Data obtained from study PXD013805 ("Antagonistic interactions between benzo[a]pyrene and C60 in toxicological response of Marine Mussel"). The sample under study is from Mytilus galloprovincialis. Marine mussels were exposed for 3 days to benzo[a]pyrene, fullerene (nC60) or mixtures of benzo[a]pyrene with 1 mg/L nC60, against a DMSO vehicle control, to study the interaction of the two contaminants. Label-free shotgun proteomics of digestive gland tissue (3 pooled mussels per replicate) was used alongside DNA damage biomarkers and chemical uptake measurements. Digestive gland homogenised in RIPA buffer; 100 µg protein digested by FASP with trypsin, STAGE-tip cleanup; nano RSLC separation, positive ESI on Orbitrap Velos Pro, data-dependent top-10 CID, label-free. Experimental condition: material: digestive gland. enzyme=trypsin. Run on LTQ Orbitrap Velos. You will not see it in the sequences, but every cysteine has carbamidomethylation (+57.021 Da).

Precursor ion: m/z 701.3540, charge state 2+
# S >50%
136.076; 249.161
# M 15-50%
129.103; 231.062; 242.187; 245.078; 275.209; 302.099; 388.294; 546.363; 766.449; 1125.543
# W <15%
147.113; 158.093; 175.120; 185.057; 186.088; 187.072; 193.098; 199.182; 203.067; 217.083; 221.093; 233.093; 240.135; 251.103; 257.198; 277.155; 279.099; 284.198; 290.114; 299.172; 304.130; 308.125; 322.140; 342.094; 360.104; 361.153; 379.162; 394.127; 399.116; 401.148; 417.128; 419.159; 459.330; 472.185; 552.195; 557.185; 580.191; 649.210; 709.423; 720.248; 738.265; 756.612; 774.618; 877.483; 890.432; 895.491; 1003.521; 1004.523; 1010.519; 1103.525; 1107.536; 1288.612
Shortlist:
#1 LYDDEGYSALKK - very strong, 99%
Mods: none
Molecular formula: C63H96N14O22
Monoisotopic mass: 1400.6824 Da
Precursor mass error: +7.9 ppm
Backbone bonds with an ion: 11 of 11
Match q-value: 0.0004
Protein: Translocon-associated protein subunit delta (MGAL_10B033427, A0A8B6GCA5)
Residues: 105-116
Organism: Mytilus galloprovincialis
Precursor neutral mass: 1400.693 Da
Fragment annotation:
129.103 y1-H2O+
136.076 Imm-Y
147.113 y1+
187.072 int(EG)
193.098 int(GY-CO)
203.067 int(DD-CO)
217.083 int(DE-CO)
221.093 int(GY)
231.062 int(DD)
233.093 int(YS-H2O)
242.187 int(LK)
245.078 int(DE)
249.161 a2+
251.103 int(YS)
257.198 y2-H2O+
275.209 y2+
277.155 b2+
279.099 int(YD)
290.114 int(GYS-H2O)
302.099 int(DEG)
304.130 int(YSA-H2O)
308.125 int(GYS)
322.140 int(YSA)
342.094 int(DDE-H2O)
360.104 int(DDE)
379.162 int(GYSA)
388.294 y3+
394.127 int(YDD)
417.128 int(DDEG)
459.330 y4+
546.363 y5+
709.423 y6+
766.449 y7+
877.483 y8-H2O+
895.491 y8+
1010.519 y9+
1107.536 y10-H2O+
1125.543 y10+
1288.612 y11+